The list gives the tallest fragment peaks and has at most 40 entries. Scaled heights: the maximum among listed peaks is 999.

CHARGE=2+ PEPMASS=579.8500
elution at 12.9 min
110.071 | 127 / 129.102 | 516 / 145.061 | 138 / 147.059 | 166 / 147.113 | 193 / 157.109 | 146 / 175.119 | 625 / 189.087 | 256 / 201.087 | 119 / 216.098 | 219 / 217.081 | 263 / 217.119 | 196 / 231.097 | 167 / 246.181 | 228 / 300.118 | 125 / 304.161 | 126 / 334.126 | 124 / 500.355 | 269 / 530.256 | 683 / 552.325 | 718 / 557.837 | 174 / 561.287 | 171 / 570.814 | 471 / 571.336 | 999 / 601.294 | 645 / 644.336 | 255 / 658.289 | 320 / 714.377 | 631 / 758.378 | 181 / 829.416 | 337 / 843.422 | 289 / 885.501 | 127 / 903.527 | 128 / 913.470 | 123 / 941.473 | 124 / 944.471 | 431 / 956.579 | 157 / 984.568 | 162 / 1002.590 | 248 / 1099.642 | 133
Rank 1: RVIAVGTTSVR
P(correct): 0.90
Backbone bonds with an ion: 4 of 10 | Neutral mass: 1157.685 Da
Explained peaks: 175.119 = y_1, 903.527 = y_9, 1002.590 = y_10, 885.501 = b_9, 984.568 = b_10, 157.109 = y_1-H2O, 956.579 = a_10, 571.336 = prec-NH3^2+
Probably co-isolated: SETELAPEER, charge 2, m/z 580.78; its peaks: 217.081 = b_2, 304.161 = y_2, 530.256 = y_4, 601.294 = y_5, 714.377 = y_6, 843.422 = y_7, 944.471 = y_8

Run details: Species: Akkermansia muciniphila ATCC BAA-835. Sample conditions: strain: MucT (ATCC BAA-835); material: cells; medium: basal medium; treatment: vehicle control; time: 21 h. The protease used was trypsin. Instrument: Orbitrap Exploris 480 (fragmentation by HCD).